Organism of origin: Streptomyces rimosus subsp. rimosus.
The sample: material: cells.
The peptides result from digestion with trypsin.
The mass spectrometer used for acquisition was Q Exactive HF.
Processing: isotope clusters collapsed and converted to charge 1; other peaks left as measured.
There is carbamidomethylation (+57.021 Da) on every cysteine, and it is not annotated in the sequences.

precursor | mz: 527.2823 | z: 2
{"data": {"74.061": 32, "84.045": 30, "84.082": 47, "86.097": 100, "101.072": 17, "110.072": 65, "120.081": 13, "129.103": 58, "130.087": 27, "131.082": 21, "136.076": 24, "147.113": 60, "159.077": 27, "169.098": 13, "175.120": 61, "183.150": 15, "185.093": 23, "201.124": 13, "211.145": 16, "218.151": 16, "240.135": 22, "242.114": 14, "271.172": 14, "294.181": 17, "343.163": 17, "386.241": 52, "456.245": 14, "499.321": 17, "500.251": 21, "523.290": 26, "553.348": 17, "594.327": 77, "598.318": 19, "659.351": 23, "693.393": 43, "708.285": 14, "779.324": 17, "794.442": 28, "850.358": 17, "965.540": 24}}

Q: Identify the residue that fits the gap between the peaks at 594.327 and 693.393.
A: A difference of 99.066 is observed; it matches valine (V), residue mass 99.068.

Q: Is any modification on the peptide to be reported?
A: Nope.

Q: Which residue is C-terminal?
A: It is lysine (K).

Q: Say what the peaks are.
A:
594.327  y6
147.113  y1
129.103  y1-H2O
84.082  immonium K-NH3
693.393  y7
74.061  immonium T
794.442  y8
130.087  y1-NH3
159.077  b2
523.290  y5
131.082  a2
294.181  y2
343.163  b4-H2O
242.114  b3-H2O
120.081  immonium F

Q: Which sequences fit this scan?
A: GTTTVAAGTFK
Reliability: secure, 99%